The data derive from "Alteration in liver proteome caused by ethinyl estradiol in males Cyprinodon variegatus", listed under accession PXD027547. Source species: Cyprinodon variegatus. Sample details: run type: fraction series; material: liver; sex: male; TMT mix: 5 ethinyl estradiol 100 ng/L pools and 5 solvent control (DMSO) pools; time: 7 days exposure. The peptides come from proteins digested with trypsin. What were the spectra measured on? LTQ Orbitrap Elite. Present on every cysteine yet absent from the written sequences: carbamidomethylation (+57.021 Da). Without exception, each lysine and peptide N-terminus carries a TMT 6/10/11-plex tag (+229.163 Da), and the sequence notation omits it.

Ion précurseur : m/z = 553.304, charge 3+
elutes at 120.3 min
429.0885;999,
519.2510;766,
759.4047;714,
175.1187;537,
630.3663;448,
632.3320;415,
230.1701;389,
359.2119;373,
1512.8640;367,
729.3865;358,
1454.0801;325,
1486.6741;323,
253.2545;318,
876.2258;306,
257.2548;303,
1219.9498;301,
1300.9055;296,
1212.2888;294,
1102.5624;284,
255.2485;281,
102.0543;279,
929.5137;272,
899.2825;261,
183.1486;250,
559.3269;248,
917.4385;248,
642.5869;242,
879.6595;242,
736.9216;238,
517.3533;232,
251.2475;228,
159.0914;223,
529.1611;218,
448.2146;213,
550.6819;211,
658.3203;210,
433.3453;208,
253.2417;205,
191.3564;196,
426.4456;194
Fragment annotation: y1 = 175.12, y4 = 448.21, y5 = 519.25, y6 = 632.33, y7 = 729.39, b1 = 359.21, b3 = 559.33, b4 = 630.37, b5 = 759.40, b7 = 929.51, imm. E = 102.05, cleaved tag = 230.17
Likeliest peptide: ELSAELGPLAGSER, probability 0.99
Mods: only the fixed ones | Theoretical neutral mass: 1656.8886 Da | Cleavages seen: 9 of 13 | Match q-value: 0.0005 | Source protein: malate synthase (A0A3Q2C8C9) | Location: 460-473 | Observed mass: 1656.890 Da